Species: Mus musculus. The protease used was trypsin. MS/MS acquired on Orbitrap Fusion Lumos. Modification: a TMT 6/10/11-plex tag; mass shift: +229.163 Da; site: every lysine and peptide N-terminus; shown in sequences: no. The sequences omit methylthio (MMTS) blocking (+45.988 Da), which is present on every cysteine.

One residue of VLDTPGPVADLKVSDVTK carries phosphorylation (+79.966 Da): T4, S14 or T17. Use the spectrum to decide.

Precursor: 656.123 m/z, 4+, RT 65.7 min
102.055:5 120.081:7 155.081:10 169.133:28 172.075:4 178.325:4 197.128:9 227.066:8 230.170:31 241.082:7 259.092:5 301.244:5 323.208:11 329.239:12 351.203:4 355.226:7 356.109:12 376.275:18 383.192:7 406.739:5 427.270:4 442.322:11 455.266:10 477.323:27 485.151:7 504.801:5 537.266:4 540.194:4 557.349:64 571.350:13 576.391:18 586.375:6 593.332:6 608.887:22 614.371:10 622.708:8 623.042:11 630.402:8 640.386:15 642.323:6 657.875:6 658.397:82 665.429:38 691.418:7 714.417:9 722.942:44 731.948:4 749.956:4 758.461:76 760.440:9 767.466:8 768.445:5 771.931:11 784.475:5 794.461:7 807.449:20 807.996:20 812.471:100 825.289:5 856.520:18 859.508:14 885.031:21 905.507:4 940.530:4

S14 fits y2 at 477.323, y3 at 576.391 and y4 at 691.418; the alternative, T17, fails to. Ion evidence (b4 at 658.397, y10^2 at 807.449 and b6 at 812.471) fits S14, not T4. VLDTPGPVADLKVS(ph)DVTK, with S14 as the site.

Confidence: confident
Peaks accounted for:
812.471 b6
658.397 b4
758.461 y10-H3PO4^2
557.349 b3
722.942 y9-H3PO4^2
665.429 y8-H3PO4^2
230.170 tag ion
169.133 internal PV-CO
477.323 y2
608.887 y7-H3PO4^2
885.031 y13-H3PO4^2
807.996 y11-H3PO4^2
807.449 y10^2
376.275 y1
576.391 y3
856.520 y12-H3PO4^2
640.386 b4-H2O
859.508 y6-H3PO4
329.239 b1
442.322 b2
771.931 y9^2
155.081 internal PG
760.440 y5-H3PO4
714.417 y8^2
197.128 internal PV
630.402 a4
383.192 internal PVAD
691.418 y4
794.461 b6-H2O
657.875 y7^2
586.375 internal DLK
784.475 a6
301.244 a1
537.266 internal PGPVAD
905.507 y12^2
351.203 internal PGPV